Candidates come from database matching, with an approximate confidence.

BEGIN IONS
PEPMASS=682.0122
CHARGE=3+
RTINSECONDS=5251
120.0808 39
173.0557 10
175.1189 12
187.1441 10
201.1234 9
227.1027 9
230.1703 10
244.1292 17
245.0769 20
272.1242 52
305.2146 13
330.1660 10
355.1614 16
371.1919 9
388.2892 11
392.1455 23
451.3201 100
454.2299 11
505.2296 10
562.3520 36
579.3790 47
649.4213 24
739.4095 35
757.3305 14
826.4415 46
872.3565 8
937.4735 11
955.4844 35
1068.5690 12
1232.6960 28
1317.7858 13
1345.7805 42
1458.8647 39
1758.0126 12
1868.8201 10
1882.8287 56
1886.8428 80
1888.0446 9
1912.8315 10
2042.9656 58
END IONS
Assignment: DGVVTIDEFIESC[+57.0215]QK[+304.2071] (very strong, 99%)
PTMs: carbamidomethylation on C13 and a TMTpro tag on K15
Chemical formula: C82[13C]7H143N19[15N]2O31S
Theoretical neutral mass: 2043.0155 Da
Precursor error: -0.4 ppm
Intensity explained: 54%
Backbone bonds with an ion: 9 of 14
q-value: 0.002
From protein: Kv channel-interacting protein 4 (Kcnip4, Q99MG9)
Organism: Rattus norvegicus
Observed mass: 2043.015 Da
Ion assignments: imm F = 120.0808, b2 = 173.0557, int(VT) = 201.1234, a3 = 244.1292, int(DE) = 245.0769, b3 = 272.1242, intact tag = 305.2146, int(TID) = 330.1660, b4 = 371.1919, int(DEF) = 392.1455, y1 = 451.3201, b5-H2O = 454.2299, int(IDEF) = 505.2296, y2-NH3 = 562.3520, y2 = 579.3790, y3 = 739.4095, y4 = 826.4415, y5-H2O = 937.4735, y5 = 955.4844, y6 = 1068.5690

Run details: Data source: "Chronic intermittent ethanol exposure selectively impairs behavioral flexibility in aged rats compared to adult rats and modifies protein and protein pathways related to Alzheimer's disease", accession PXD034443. Sample: Rattus norvegicus. Sample conditions: material: hippocampus; time: young adult (8 weeks old at start); tmt mix: ethanol gavage and water gavage rats; fraction: 13. Proteins were proteolysed with trypsin. Mass spectrometer: Q Exactive HF.